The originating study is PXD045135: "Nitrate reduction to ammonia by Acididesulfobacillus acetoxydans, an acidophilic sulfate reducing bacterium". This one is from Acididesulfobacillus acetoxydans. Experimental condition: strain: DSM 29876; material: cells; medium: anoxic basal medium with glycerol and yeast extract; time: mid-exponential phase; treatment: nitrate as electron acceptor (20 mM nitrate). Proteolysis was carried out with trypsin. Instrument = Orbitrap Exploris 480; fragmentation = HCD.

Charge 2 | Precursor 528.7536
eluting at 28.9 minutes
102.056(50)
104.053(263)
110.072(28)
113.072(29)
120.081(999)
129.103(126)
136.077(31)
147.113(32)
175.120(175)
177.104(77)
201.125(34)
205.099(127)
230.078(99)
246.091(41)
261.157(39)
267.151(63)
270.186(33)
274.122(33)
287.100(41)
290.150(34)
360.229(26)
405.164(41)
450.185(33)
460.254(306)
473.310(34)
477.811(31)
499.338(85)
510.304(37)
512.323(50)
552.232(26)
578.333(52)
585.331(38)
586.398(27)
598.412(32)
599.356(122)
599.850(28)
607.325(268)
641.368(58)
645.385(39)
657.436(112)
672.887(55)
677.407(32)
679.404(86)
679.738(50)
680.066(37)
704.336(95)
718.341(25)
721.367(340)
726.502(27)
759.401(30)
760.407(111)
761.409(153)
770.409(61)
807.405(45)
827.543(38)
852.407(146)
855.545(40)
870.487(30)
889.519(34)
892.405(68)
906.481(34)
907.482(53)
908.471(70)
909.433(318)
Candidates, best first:
1. FGMNFGLDR - almost certain, 99%
Chemical formula: C47H69N13O13S
Bonds covered: 7 of 8
Source protein: tetrahydrofolate synthase (DEACI_0067, A0A8S0Y1E5)
Protein positions: 135-143
Taxon: Acididesulfobacillus acetoxydans
Annotated peaks: 120.081 = immonium F | 721.367 = y6 | 909.433 = y8 | 460.254 = y4 | 607.325 = y5 | 104.053 = immonium M | 175.120 = y1 | 852.407 = y7 | 205.099 = b2 | 704.336 = y6-NH3 | 177.104 = a2 | 892.405 = y8-NH3 | 246.091 = int MN | 290.150 = y2 | 450.185 = b4
Probable second peptide in the scan: LRLEEEFGGEVEKVPVKR, charge 4, m/z 529.30; its peaks: 499.338 = y4 | 512.323 = b4 | 598.412 = y5 | 641.368 = b5 | 726.502 = y6 | 770.409 = b6 | 855.545 = y7